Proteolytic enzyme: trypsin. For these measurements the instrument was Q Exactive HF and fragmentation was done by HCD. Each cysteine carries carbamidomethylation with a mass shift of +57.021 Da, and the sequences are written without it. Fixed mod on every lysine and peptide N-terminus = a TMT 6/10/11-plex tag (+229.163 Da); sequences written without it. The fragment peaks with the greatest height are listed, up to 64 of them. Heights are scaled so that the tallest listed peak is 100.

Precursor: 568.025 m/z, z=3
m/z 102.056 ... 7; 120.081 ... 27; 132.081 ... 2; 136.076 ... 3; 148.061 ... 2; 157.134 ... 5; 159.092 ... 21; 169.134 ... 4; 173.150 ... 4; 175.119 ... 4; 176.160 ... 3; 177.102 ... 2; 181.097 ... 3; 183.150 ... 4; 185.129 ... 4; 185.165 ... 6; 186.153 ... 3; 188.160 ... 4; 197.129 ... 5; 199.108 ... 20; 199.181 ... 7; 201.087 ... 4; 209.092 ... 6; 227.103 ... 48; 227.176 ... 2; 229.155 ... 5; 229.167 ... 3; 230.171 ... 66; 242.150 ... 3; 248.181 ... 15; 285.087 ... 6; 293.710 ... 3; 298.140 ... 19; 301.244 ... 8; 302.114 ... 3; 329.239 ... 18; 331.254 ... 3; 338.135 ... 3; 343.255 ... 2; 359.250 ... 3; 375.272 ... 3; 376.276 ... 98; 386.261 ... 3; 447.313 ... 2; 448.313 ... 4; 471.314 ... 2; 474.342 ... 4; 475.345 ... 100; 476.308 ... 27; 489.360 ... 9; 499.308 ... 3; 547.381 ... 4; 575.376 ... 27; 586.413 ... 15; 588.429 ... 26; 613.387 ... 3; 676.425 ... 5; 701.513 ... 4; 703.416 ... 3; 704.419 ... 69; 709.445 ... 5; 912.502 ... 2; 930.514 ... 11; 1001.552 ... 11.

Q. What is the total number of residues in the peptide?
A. The peptide is 11 residues long.

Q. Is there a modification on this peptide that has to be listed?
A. Nope.

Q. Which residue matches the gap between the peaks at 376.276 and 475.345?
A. Observed 99.069, residue mass 99.068, matched to valine (V).

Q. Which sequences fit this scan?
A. VFVEPEALIVK
Confidence in the match: secure, 99%

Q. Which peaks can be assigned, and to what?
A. [(102.056, "imm E"), (120.081, "imm F"), (157.134, "AL-CO internal"), (185.129, "AL internal"), (199.108, "EP-CO internal"), (199.181, "LI-CO internal"), (201.087, "EA internal"), (209.092, "EP-H2O internal"), (227.103, "EP internal"), (227.176, "LI internal"), (230.171, "tag ion"), (298.140, "PEA internal"), (301.244, "a1"), (329.239, "b1"), (359.250, "y1-NH3"), (376.276, "y1"), (448.313, "a2"), (475.345, "y2"), (476.308, "b2"), (547.381, "a3"), (575.376, "b3"), (588.429, "y3"), (676.425, "a4"), (701.513, "y4"), (704.419, "b4"), (912.502, "b6-H2O"), (930.514, "b6"), (1001.552, "b7")]

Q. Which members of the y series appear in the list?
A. y1, y2, y3 and y4.

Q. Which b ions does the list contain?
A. b1, b2, b3, b4, b6 and b7.

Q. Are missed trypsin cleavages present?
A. None were missed.